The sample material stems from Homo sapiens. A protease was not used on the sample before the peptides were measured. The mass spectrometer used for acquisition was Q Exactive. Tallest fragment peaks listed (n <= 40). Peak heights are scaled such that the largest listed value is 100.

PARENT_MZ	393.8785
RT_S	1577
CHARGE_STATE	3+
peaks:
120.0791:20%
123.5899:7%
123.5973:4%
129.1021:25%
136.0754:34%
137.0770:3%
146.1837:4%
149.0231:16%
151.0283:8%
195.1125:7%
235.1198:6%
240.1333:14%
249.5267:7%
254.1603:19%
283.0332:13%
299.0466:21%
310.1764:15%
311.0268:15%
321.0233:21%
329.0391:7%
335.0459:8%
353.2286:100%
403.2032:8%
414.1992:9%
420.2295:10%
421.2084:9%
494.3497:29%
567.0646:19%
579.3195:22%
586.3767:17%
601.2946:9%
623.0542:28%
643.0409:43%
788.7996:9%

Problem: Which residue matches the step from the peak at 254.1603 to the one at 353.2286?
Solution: The gap comes to 99.0683. The residue that fits is valine (V), residue mass 99.0684.

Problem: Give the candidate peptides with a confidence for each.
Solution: {"RPVPEYQKY": "almost certain"}

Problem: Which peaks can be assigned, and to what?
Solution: y2 = 310.1764, y4 = 601.2946, y6²⁺ = 414.1992, b2 = 254.1603, b3 = 353.2286, b5 = 579.3195, y3-NH3 = 421.2084, imm(Y) = 136.0754, imm(Y) M+1 = 137.0770